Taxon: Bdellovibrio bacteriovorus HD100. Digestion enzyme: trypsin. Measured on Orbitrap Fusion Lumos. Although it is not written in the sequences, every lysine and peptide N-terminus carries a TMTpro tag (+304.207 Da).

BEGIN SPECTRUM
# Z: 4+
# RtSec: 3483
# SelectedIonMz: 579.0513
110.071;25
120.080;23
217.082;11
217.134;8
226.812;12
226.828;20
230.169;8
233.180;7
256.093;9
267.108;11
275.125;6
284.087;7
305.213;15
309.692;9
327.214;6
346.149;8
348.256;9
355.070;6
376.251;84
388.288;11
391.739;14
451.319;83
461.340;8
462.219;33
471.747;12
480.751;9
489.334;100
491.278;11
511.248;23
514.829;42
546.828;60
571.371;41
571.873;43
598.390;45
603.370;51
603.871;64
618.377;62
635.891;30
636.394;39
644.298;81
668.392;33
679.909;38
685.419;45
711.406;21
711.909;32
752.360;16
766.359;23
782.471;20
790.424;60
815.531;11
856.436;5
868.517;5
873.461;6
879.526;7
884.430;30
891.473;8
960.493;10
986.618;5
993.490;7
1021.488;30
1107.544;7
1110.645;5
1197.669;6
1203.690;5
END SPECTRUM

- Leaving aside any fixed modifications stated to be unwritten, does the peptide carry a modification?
  No, none.

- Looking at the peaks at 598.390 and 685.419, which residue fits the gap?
  Delta = 87.029; match: serine (S) (residue mass 87.032).

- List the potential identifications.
  - GEETYHHEPFPSFK (confidence 99%)

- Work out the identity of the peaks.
  110.071 (imm. H), 120.080 (imm. F), 305.213 (whole tag), 391.739 (y4++), 451.319 (y1+), 462.219 (b9+++), 491.278 (b2+), 511.248 (b6++), 598.390 (y2+), 644.298 (b8++), 668.392 (y3-NH3+), 685.419 (y3+), 766.359 (b10++), 782.471 (y4+), 856.436 (a5+), 884.430 (b5+), 993.490 (a6+), 1021.488 (b6+)
Likely interfering peptide: ALEGDTSEIGRPAIM[Oxidation]K, charge 4, m/z 578.82; its peaks: 489.334 (b2+), 618.377 (b3+), 790.424 (b5+), 879.526 (y5+), 891.473 (b6+), 1107.544 (b8+)